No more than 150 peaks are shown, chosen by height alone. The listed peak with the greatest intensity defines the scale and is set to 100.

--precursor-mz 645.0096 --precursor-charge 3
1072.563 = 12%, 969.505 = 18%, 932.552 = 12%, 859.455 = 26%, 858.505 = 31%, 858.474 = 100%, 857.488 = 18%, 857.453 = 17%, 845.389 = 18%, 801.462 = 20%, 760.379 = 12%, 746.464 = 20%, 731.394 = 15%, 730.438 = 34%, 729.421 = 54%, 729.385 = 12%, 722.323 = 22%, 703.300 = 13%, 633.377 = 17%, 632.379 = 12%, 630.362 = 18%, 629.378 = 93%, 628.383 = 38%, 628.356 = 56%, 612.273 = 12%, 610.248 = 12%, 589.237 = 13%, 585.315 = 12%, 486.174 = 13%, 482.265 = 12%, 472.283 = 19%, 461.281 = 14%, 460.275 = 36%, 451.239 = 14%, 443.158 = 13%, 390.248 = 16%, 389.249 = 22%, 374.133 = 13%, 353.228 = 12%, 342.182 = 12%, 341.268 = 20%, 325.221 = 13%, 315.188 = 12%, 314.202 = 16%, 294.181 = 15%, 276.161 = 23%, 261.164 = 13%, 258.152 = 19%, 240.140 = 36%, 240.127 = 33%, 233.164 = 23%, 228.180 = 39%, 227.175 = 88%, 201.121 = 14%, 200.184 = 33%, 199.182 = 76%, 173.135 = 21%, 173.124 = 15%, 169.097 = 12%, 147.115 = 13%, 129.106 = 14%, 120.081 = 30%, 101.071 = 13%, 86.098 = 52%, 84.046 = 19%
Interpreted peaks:
- 86.098: immonium L/I
- 101.071: immonium Q
- 120.081: immonium F
- 147.115: y1
- 199.182: a2
- 227.175: b2
- 374.133: SDGN internal
- 460.275: y4
- 461.281: y4 13C
- 482.265: PAAIE internal
- 628.356: y6
- 729.421: y7
- 857.488: y9
- 1072.563: y11
Ranking:
#1 LLLFSDGNSQGATPAAIEK selected as M+1 (very likely)
Modifications: none | Monoisotopic mass: 1931.0000 Da | Intensity explained: 31% | Precursor neutral mass: 1932.007 Da (M+1 peak) | Order taken from the database: L3-N8, S9-Q10, G11-A12, P14-A15, A16-E18

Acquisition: The sample material stems from Homo sapiens. Enzyme used for proteolysis: trypsin. Instrument for these spectra: TripleTOF 5600.